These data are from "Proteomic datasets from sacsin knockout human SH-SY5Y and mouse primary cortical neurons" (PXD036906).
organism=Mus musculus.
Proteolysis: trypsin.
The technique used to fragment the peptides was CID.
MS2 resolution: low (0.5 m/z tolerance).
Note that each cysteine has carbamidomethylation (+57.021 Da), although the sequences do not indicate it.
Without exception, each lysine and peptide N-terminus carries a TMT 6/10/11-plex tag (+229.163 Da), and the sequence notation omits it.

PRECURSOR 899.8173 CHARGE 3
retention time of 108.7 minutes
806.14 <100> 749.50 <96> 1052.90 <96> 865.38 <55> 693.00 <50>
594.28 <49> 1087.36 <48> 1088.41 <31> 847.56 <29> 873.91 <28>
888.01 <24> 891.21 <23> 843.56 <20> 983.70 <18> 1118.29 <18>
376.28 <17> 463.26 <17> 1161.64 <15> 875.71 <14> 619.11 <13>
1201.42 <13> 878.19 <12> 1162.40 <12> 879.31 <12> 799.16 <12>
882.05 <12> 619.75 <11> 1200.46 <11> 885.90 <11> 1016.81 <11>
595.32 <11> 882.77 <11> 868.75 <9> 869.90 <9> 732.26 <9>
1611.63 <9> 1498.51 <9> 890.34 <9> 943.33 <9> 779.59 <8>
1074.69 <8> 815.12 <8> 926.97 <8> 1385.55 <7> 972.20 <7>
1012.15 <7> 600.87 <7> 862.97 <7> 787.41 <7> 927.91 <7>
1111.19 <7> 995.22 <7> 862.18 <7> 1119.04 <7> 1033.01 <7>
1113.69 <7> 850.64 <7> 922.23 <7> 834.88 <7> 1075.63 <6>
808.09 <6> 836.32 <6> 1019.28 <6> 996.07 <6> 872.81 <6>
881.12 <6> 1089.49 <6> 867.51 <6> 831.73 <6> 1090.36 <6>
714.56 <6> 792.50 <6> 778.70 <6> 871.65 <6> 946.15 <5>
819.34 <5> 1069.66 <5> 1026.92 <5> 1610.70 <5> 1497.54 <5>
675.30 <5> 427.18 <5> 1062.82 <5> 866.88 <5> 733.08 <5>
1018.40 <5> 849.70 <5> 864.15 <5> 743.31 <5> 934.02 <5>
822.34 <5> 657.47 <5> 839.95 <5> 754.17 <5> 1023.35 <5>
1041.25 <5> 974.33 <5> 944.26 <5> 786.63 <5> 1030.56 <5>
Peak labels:
m/z 376.28: y1 +K
m/z 463.26: y2 +S
m/z 594.28: y3 +M
m/z 836.32: y5 +EI
m/z 1087.36: y8 +N(-17.03)GP
m/z 1200.46: y9 +I
m/z 657.47: y10^2 +L
m/z 878.19: y13^2 +FFF
m/z 943.33: b8
m/z 619.11: b10^2 +FF
m/z 693.00: b11^2 +F
m/z 749.50: b12^2 +L
m/z 1610.70: b13 +I
m/z 806.14: b13^2
m/z 882.77: b15^2 +N(-17.03)G
m/z 1052.90: b18^2 +PEI
m/z 1118.29: b19^2 +M
m/z 1161.64: b20^2 +S
m/z 983.70: y16-18^2
m/z 873.91: b15-18^2
m/z 595.32: y3+i
m/z 944.26: b8+i
m/z 1088.41: y8+i
Assignment: AVANETGAFFFLIN(-17.03)GPEIMSK (60%)
Measured neutral mass: 2696.430 Da